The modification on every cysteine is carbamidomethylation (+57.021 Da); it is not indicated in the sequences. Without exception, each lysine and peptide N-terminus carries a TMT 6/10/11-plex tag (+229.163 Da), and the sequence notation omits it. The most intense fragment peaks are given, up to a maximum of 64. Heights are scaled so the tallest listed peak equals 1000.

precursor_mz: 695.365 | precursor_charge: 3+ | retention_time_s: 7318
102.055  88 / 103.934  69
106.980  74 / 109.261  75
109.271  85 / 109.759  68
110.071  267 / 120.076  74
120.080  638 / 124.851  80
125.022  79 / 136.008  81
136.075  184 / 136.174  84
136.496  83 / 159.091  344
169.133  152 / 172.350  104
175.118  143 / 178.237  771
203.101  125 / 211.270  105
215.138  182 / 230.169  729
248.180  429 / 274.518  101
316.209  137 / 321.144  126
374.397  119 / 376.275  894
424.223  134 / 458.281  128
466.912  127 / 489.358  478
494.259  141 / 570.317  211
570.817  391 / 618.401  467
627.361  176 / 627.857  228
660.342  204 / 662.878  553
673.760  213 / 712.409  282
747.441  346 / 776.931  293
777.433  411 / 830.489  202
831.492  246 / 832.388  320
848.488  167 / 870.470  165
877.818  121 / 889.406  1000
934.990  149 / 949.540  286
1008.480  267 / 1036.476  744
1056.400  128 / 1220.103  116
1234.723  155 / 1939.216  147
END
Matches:
1. IDSDGDGFVTTEELK: confident
PTMs: only the fixed ones
Elemental formula: C85[13C]8H148N18[15N]2O33
Calculated monoisotopic mass: 2083.0727 Da
Bond coverage: 11 of 14
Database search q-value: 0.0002
From protein: EF-hand domain-containing protein (RCN1, A0ABI7XJI8)
Residues: 91-105
Organism: Felis catus
Residues the ladder does not order: I1-D2, S3-D4, G5-D6
Peak labels: Imm-E = 102.06, Imm-F = 120.08, internal TT = 203.10, whole tag = 230.17, y1 = 376.28, b2 = 458.28, y2 = 489.36, y3 = 618.40, b4 = 660.34, y4 = 747.44, y5-H2O = 830.49, b6 = 832.39, y5 = 848.49, b7 = 889.41, y6 = 949.54, a8 = 1008.48, b8 = 1036.48

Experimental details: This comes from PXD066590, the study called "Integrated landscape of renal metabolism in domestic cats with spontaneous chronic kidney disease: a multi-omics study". Sample from Felis catus. Sample details: material: kidney cortex. Peptides were produced with trypsin as the protease. The spectra were recorded on Orbitrap Fusion Lumos.